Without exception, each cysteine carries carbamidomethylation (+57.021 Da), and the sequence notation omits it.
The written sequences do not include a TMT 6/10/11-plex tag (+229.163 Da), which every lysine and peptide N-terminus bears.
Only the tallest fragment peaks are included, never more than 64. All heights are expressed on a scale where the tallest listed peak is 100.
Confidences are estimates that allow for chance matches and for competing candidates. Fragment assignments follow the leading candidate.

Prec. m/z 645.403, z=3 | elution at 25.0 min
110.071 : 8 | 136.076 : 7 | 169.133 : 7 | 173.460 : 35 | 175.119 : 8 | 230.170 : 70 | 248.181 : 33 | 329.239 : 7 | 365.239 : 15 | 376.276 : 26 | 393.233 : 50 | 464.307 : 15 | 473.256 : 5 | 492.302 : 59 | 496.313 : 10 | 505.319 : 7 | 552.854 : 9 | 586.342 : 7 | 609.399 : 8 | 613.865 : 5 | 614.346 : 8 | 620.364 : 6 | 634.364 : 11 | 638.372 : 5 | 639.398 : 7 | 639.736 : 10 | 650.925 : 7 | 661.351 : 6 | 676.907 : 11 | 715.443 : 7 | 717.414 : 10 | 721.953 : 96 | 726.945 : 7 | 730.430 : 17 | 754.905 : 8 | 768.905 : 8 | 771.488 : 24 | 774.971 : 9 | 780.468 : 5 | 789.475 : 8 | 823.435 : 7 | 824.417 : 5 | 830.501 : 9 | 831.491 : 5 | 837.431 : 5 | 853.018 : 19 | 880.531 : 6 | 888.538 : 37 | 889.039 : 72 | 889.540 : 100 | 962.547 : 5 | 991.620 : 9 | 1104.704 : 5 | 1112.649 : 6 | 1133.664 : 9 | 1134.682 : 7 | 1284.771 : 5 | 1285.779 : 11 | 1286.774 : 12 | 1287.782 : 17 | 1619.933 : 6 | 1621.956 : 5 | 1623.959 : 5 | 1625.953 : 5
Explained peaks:
376.28	y1 +K
505.32	y2 +E
634.36	y3 +E
991.62	y4 +K
496.31	y4++
1104.70	y5 +L
552.85	y5++
609.40	y6++ +L
721.95	y8++ +PQ
771.49	y9++ +V
393.23	b1 +Y
492.30	b2 +V
717.41	b4 +PQ
830.50	b5 +L
650.93	b7++ +LK
715.44	b8++ +E
365.24	a1
464.31	a2
639.40	p-H2O+++
136.08	Y immonium
230.17	cleaved tag
639.74	p-H2O+++ 13C
ID: YVPQLLKEEK [confident]
Chemical formula: C82[13C]12H155N16[15N]3O23
Calculated monoisotopic mass: 1933.1857 Da
Source protein: Ecto-ADP-ribosyltransferase 3 (ART3, Q13508)
Position in protein: 51-60
Neutral mass: 1933.187 Da
Order taken from the database: P3-Q4

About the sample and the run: In terms of species, the sample is from Homo sapiens. Experimental condition: material: sperm from semen; clinical group: normal. Protease: trypsin. The fragmentation method was HCD, and the measurements were made on Orbitrap Fusion.